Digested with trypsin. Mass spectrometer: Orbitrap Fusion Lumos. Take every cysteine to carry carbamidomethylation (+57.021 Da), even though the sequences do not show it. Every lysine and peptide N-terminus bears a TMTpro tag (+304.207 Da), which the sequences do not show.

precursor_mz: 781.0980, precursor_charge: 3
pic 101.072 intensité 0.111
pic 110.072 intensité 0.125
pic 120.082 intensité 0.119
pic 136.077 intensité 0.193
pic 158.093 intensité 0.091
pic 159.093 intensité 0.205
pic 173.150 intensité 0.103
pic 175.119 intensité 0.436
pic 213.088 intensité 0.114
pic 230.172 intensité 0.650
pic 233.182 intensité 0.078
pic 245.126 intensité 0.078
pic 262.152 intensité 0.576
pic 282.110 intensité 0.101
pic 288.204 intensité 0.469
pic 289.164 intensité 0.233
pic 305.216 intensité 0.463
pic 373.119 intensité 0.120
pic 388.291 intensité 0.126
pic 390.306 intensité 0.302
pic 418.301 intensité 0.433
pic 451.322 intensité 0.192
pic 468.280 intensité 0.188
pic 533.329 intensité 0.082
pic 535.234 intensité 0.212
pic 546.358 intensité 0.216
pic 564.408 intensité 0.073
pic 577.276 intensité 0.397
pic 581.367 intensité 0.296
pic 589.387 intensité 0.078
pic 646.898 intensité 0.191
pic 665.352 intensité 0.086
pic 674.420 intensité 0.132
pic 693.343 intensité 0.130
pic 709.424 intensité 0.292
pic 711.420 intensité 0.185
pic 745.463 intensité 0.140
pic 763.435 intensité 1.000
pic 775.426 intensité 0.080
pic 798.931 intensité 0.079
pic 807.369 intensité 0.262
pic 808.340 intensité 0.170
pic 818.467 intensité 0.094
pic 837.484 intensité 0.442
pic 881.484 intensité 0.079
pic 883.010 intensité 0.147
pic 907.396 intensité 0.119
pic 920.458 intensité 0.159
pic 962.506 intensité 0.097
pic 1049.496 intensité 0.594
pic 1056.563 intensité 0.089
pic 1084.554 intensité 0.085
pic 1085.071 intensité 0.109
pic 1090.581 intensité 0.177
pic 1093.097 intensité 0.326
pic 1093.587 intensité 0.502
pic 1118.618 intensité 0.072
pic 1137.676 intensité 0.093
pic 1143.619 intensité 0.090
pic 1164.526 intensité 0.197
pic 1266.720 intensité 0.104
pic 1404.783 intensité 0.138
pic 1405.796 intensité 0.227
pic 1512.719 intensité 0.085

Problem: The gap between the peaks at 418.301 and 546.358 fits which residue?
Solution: A gap of 128.057 fits glutamine (Q), residue mass 128.059.

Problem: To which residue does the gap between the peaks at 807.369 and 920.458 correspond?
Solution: The two peaks differ by 113.089; this matches leucine or isoleucine (L/I), residue mass 113.084.

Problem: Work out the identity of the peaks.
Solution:
175.12	y1 +R
262.15	y2 +S
577.28	y4 +WE
807.37	y6 +TE
920.46	y7 +I
1049.50	y8 +E
1164.53	y9 +D
962.51	y13++
418.30	b1 +L
546.36	b2 +Q
674.42	b3 +Q
745.46	b4 +A
589.39	b5++ +K
646.90	b6++ +D
711.42	b7++ +E
883.01	b10++ +ITE
158.09	y1-NH3
245.13	y2-NH3
390.31	a1
775.43	precursor-NH3+++
101.07	Imm-Q
159.09	Imm-W
305.22	cleaved tag

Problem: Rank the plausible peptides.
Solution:
  LQQAKDEITEWESR, 99%

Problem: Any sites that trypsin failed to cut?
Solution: The chain stayed uncut after K5, which makes 1.

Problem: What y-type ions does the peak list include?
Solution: y1, y2, y4, y6, y7, y8, y9 and y13.

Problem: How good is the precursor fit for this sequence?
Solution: Calc. m/z 781.0930, error +6.4 ppm.